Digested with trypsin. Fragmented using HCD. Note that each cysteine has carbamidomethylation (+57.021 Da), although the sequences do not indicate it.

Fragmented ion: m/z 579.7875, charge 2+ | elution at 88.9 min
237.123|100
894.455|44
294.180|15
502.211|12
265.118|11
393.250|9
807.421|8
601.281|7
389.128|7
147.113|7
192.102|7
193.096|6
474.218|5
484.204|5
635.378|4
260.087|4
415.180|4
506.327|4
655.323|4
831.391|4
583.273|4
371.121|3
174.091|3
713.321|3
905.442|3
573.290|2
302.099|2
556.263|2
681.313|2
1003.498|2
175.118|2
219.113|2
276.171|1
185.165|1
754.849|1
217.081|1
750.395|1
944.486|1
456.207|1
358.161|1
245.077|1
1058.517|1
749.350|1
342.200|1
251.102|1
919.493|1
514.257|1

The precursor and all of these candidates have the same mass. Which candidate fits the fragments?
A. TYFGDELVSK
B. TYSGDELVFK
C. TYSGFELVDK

The answer is B, TYSGDELVFK.

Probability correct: 0.99
Fragment assignments: y1 (147.113), internal DE-CO (217.081), a2 (237.123), internal DE (245.077), internal YS (251.102), internal SGD (260.087), b2 (265.118), y2-H2O (276.171), y2 (294.180), internal GDE (302.099), internal ELV (342.200), internal DEL (358.161), internal SGDE (389.128), y3 (393.250), internal GDEL (415.180), y4 (506.327), y5 (635.378), y6 (750.395), y7 (807.421), y8 (894.455)